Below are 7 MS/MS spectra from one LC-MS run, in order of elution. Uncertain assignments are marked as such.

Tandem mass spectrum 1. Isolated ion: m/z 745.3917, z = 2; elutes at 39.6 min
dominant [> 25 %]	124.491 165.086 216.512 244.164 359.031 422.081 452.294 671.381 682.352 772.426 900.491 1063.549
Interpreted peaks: 671.38 is y7, 772.43 is y8 +T, 900.49 is y9 +Q, 1063.55 is y10 +Y
Top candidate: LGQQYQTPASAIGR (90%)
Molecular formula: C64H104N20O21 | Backbone bonds with an ion: 4 of 13 | Taxon: Aspergillus fumigatus | Order not fixed by the main ion series: L1-Q4, P8-R14

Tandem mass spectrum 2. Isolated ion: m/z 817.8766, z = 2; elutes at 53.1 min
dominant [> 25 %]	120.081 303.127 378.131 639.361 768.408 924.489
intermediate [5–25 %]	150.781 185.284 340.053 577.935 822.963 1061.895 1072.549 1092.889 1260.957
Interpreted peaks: 639.36 is y7, 768.41 is y8 +E, 924.49 is y10 +GV, 378.13 is b3 +FDD, 120.08 is imm. F
Top candidate: FDDADFGVEPAPAGAR (90%)
Molecular formula: C72H103N19O25 | Backbone bonds with an ion: 4 of 15 | Taxon: Aspergillus fumigatus | Order not fixed by the main ion series: F1-D3, A4-F6, G7-V8, P10-R16

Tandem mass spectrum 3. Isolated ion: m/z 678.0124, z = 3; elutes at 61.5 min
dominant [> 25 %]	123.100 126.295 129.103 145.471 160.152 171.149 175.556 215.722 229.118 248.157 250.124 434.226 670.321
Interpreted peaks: 248.16 is y2 +TK, 434.23 is y4 +GE, 670.32 is b7, 129.10 is y1-H2O, 171.15 is a2, 229.12 is internal VE
Top candidate: VVDQGGNPVVEVEYLGETK (60%) or anything else (40%)

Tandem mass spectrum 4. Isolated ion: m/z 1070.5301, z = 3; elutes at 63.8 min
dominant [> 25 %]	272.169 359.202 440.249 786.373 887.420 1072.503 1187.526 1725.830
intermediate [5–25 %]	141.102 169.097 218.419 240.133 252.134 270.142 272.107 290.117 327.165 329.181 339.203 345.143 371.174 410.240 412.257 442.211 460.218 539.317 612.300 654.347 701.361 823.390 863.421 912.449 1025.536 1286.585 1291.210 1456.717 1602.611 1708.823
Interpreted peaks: 272.17 is y2 +PR, 359.20 is y3 +S, 786.37 is y7, 887.42 is y8 +T, 1072.50 is y10 +GQ, 1187.53 is y11 +D, 1286.59 is y12 +V, 1456.72 is y14 +GL, 1725.83 is y17 +PAT, 863.42 is y17(2+), 290.12 is b3 +MAS, 460.22 is b5 +VA, 1708.82 is y17-NH3, 272.11 is b3-H2O, 371.17 is b4-H2O, 442.21 is b5-H2O, 141.10 is internal AP-CO, 169.10 is internal AP, 240.13 is internal APA, 252.13 is internal PAT-H2O, 270.14 is internal PAT, 327.17 is internal QTP, 329.18 is internal ASVA, 339.20 is internal VAPA, 440.25 is internal PATGL, 539.32 is internal PATGLV
Top candidate: MASVAPAAVSGEATGAIPATGLVDGQTPSNESPR (90%)
Molecular formula: C134H221N39O50S | Backbone bonds with an ion: 11 of 33 | Taxon: Aspergillus fumigatus | Order not fixed by the main ion series: M1-S3, V4-A5, P6-I17, P18-T20, G21-L22, G25-Q26, P28-E31, P33-R34

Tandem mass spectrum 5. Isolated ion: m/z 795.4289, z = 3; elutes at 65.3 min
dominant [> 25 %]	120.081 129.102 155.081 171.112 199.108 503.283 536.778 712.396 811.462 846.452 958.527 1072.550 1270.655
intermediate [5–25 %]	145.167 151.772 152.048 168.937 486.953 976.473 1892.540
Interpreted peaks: 503.28 is y5, 846.45 is y8 +TIE, 1072.55 is y10 +PE, 536.78 is y10(2+), 1270.66 is y12 +PT, 712.40 is b7, 811.46 is b8 +V, 958.53 is b9 +F, 129.10 is y1-H2O, 155.08 is internal GP, 171.11 is internal GI, 199.11 is internal PT, 120.08 is imm. F
Top candidate: KVENAGIVFVGPTPETIEALGDK (90%)
Molecular formula: C107H174N26O35 | Backbone bonds with an ion: 7 of 22 | Taxon: Aspergillus fumigatus | Order not fixed by the main ion series: K1-I7, V10-G11, P12-T13, P14-E15, T16-E18, A19-K23

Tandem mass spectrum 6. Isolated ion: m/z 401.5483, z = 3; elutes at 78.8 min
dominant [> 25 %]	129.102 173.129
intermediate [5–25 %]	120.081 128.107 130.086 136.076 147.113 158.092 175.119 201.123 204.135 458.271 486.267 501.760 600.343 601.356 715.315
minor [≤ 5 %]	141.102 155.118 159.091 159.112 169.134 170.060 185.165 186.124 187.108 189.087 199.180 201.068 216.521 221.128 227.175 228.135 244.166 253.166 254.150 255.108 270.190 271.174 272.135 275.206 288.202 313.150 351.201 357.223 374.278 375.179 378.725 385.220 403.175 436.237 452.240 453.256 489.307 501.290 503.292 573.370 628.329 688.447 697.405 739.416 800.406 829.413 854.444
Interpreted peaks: 175.12 is y1 +R, 288.20 is y2 +I, 503.29 is y4 +TN, 600.34 is y5 +P, 378.73 is y6(2+) +R, 436.24 is y7(2+) +D, 501.76 is y8(2+) +M, 201.12 is b2 +SL, 158.09 is y1-NH3, 270.19 is y2-H2O, 271.17 is y2-NH3, 385.22 is y3-NH3, 486.27 is y4-NH3, 739.42 is y6-NH3, 854.44 is y7-NH3, 173.13 is a2, 228.14 is internal NI, 272.14 is internal DR, 313.15 is internal PTN, 403.18 is internal MDR
Top candidate: SLMDRPTNIR (99%)
Molecular formula: C49H87N17O16S | Backbone bonds with an ion: 7 of 9 | Taxon: Aspergillus fumigatus | Order not fixed by the main ion series: S1-L2, T7-N8

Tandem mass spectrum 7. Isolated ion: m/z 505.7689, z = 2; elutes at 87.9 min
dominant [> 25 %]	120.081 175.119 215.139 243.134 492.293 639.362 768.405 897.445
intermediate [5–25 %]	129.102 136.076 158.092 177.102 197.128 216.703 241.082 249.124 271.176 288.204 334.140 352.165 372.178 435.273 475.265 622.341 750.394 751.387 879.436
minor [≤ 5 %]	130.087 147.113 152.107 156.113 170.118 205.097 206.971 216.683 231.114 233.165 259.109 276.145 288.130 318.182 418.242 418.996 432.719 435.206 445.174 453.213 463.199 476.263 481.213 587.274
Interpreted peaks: 175.12 is y1 +R, 288.20 is y2 +L, 435.27 is y3 +F, 492.29 is y4 +G, 639.36 is y5 +F, 768.41 is y6 +E, 897.45 is y7 +E, 243.13 is b2 +LE, 372.18 is b3 +E, 158.09 is y1-NH3, 271.18 is y2-NH3, 418.24 is y3-NH3, 475.27 is y4-NH3, 622.34 is y5-NH3, 750.39 is y6-H2O, 751.39 is y6-NH3, 879.44 is y7-H2O, 215.14 is a2, 177.10 is internal FG-CO, 205.10 is internal FG, 318.18 is internal GFL, 334.14 is internal EFG, 352.17 is internal FGF, 120.08 is imm. F
Top candidate: LEEFGFLR (99%)
Molecular formula: C48H71N11O13 | Backbone bonds with an ion: 7 of 7 | Order not fixed by the main ion series: none

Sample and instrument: The sample material stems from Aspergillus fumigatus CEA10. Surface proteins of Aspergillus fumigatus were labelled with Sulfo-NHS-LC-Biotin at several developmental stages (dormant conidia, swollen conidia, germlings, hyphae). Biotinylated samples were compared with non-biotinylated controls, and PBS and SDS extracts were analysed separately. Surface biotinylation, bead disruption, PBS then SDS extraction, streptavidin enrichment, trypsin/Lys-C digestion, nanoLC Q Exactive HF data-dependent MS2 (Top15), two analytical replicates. Experimental condition: strain: CEA10; extract: SDS buffer extract. Protein digestion was performed with trypsin. The spectra were recorded on Q Exactive HF.